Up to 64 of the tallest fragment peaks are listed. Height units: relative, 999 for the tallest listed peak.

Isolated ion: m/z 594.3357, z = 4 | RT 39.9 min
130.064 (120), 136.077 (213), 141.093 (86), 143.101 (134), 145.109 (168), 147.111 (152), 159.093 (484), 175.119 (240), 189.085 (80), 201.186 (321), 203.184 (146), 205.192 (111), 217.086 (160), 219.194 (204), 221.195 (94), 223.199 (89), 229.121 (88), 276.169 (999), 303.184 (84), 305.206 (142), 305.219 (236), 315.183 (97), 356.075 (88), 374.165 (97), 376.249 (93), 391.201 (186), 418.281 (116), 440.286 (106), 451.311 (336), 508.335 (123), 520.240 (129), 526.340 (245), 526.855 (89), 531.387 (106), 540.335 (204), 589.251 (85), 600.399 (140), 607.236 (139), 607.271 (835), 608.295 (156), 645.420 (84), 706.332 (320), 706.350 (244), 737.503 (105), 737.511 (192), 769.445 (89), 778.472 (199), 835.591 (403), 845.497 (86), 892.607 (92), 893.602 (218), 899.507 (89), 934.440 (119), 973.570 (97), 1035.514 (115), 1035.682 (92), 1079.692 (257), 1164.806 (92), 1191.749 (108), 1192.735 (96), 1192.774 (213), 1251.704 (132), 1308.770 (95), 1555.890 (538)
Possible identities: {"(itraq8)-K(itraq8)VGWIFTDLVSEDTR": "confident"}
Modifications: an iTRAQ 8-plex tag on the N-terminus and an iTRAQ 8-plex tag on K1
Formula: C94[13C]14H172N26[15N]2O31
Monoisotopic mass: 2373.3154 Da
Error: -0.7 ppm
Organism: Felis catus
Annotated peaks: 276.169 y2 | 607.271 y5 | 1555.890 b8 | 159.093 imm(W) | 706.332 y6 | 1079.692 b4 | 175.119 y1 | 893.602 b3 | 1192.774 b5 | 540.335 b4++ | 778.472 b8++ | 737.511 b1 | 391.201 y3 | 520.240 y4 | 934.440 y8 | 1035.514 y9 | 374.165 y3-NH3 | 769.445 b8-H2O++ | 229.121 internal DL | 589.251 y5-H2O

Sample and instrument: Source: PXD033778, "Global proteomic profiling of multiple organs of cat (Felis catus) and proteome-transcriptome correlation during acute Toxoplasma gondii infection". Source organism: Felis catus. Sample details: time: 7 days post-infection. The digesting enzyme was trypsin. Data were collected on TripleTOF 5600.